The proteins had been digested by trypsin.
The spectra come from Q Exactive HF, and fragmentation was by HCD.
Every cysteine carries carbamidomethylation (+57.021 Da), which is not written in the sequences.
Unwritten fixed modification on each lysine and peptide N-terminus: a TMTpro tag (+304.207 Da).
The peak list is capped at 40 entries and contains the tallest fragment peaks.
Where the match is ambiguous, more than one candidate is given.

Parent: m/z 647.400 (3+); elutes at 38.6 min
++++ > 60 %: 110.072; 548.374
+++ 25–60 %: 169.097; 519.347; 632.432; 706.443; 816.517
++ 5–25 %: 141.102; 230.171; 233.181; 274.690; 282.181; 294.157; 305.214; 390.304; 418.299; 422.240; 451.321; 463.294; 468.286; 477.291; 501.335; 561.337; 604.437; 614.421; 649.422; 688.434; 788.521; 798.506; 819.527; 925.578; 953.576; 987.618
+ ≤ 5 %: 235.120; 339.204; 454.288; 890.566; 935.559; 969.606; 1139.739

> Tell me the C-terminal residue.
Lysine (K)

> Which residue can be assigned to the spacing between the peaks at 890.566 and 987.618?
The distance between the peaks is 97.052, which fits the residue mass of proline (P), 97.053.

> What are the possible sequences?
ITLPSHPALGTPK
Match confidence: confident
Not ruled out: nothing close

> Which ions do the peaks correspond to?
548.374 y2
110.072 Imm-H
632.432 b3
816.517 b5
169.097 internal-PA
519.347 b2
706.443 y4
418.299 b1
798.506 b5-H2O
451.321 y1
614.421 b3-H2O
141.102 internal-PA-CO
477.291 b6^2+
987.618 y7
819.527 y5
468.286 b6-H2O^2+
561.337 b8^2+
953.576 b6
305.214 tag ion
604.437 a3
390.304 a1
925.578 a6
282.181 internal-PAL
501.335 b2-H2O
649.422 y3
688.434 y4-H2O
274.690 y2^2+
788.521 a5
235.120 internal-HP
890.566 y6
935.559 b6-H2O
339.204 internal-PALG
969.606 y7-H2O

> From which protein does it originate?
Histone deacetylase complex subunit SAP130 (SAP130, Q9H0E3), residues 345 to 357.

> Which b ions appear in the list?
b1, b2, b3, b5, b6 and b8.